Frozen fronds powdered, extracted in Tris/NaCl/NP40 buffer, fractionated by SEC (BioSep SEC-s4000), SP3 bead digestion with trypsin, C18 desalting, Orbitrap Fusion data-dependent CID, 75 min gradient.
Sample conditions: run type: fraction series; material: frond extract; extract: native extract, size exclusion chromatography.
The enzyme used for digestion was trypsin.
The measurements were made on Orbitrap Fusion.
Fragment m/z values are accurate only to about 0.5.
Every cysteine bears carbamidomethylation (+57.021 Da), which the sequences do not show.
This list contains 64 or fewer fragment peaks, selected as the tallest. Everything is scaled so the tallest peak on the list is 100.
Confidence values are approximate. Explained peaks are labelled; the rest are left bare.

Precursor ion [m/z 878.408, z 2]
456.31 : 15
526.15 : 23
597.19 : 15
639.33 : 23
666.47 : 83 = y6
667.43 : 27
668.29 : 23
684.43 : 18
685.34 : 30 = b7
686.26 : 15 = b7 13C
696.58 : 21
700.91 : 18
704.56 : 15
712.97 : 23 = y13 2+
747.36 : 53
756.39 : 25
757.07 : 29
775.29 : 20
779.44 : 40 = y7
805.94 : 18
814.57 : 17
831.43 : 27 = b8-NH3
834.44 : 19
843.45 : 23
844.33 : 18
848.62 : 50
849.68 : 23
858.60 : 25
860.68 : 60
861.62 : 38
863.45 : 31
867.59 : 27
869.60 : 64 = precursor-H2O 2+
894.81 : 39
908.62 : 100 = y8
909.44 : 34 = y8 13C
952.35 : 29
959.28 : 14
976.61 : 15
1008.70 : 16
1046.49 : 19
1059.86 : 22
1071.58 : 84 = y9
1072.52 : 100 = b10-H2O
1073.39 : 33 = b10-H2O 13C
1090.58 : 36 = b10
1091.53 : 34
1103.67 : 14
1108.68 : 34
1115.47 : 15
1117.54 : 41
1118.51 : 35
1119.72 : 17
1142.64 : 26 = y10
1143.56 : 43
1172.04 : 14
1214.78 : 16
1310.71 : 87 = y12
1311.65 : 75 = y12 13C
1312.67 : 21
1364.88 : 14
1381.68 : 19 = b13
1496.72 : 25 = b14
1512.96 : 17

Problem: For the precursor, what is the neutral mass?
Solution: Mass (neutral) 1754.801 Da, computed as (m/z − 1.00728) × 2.

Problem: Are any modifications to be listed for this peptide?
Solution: No, nothing to report.

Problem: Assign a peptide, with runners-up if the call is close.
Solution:
  SEDNPAAYELGYADIK (very high)

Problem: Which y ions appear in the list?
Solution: y6, y7, y8, y9, y10, y12 and y13.

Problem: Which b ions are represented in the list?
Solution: b7, b10, b13 and b14.

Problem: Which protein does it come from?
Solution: Uncharacterized protein (KP509_05G082600, A0A8T2UW13), residues 92 to 107; number of other genes with the same peptide: 1.